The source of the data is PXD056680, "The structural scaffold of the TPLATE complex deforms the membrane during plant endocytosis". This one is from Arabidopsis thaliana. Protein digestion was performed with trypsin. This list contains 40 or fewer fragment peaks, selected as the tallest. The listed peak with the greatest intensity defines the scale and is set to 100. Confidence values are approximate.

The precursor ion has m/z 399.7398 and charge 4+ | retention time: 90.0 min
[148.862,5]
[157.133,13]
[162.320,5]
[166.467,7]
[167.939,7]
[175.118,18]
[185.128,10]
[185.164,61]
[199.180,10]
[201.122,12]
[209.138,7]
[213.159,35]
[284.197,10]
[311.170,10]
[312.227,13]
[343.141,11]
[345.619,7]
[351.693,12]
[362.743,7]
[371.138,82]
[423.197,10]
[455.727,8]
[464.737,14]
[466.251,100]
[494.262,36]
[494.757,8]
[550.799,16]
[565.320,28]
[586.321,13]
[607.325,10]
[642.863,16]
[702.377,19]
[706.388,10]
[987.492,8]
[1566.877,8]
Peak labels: y1 +R 175.118; y3 +PH(cam) 466.251; y4 +V 565.320; y5 +H 702.377; y5++ 351.693; y8++ +GDL 494.262; y9++ +L 550.799; y10++ +A 586.321; y11++ +L 642.863; b2 +VL 213.159; b3 +V 312.227; a2 185.164; internal LA-CO 157.133; internal LA 185.128; internal VLA 284.197; internal GDLH 423.197
Sequence: VLVLALGDLHVPH(cam)R
Probability correct: 0.75
Could also be: none
Precursor neutral mass: 1594.930 Da